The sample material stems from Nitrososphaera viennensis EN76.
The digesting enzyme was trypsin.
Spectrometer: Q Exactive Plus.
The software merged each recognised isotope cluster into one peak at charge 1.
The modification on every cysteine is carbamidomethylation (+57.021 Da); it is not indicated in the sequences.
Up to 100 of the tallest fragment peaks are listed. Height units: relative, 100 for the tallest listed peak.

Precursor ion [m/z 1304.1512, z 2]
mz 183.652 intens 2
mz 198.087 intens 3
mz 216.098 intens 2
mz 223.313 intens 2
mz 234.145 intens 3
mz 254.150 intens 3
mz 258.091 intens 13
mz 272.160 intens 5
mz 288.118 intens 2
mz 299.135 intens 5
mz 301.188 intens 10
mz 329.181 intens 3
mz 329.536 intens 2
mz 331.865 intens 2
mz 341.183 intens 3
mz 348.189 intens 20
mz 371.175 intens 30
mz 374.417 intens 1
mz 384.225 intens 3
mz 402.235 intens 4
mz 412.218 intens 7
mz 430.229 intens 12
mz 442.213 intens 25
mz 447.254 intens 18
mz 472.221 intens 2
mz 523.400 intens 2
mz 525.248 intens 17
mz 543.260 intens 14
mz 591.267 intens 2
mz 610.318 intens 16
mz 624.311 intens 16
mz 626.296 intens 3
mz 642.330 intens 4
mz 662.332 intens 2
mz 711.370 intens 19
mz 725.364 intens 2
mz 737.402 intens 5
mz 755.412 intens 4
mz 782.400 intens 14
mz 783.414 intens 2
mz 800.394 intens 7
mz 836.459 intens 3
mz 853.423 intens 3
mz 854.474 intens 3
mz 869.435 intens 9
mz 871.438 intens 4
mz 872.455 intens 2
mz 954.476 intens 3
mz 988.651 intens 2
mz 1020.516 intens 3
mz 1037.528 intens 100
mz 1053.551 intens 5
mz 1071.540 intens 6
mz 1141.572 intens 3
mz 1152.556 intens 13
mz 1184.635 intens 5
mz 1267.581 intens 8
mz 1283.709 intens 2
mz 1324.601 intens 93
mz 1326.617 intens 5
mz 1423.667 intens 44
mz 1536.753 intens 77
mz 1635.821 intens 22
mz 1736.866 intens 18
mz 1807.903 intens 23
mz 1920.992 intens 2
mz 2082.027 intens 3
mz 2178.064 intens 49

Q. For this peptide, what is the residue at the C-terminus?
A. Lysine [K].

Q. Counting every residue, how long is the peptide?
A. The peptide is 26 residues long.

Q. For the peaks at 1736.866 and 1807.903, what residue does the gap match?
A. gap=71.037; residue=alanine (A); residue mass=71.037

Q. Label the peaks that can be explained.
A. 198.087 (b3-H2O), 216.098 (b3), 234.145 (y2), 254.150 (int(GIT-H2O)), 258.091 (int(PC)), 272.160 (int(GIT)), 301.188 (a4), 329.181 (b4), 348.189 (y3), 371.175 (int(PCL)), 402.235 (a5), 412.218 (b5-H2O), 430.229 (b5), 442.213 (int(PCLA)), 447.254 (y4), 472.221 (int(ITPC)), 543.260 (int(PCLAT)), 610.318 (y5), 642.330 (int(PCLATV)), 711.370 (y6), 782.400 (y7), 800.394 (b8), 853.423 (b9-H2O), 869.435 (y8), 871.438 (b9), 954.476 (b10-H2O), 1037.528 (y10), 1071.540 (b11), 1152.556 (y11), 1184.635 (b12), 1267.581 (y12), 1283.709 (b13), 1324.601 (y13), 1423.667 (y14), 1536.753 (y15), 1635.821 (y16), 1736.866 (y17), 1807.903 (y18), 1920.992 (y19), 2178.064 (y21)

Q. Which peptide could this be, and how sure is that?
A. ASGITPCLATVLVGDDPASATYVNSK (firm)

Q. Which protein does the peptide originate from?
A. Bifunctional protein FolD (folD, A0A060HIF3), residues 28 to 53.

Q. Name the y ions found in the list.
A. y2, y3, y4, y5, y6, y7, y8, y10, y11, y12, y13, y14, y15, y16, y17, y18, y19 and y21.

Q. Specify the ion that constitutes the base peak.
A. m/z 1037.528, ion y10, the last 10 residues (PASATYVNSK), charge 1+.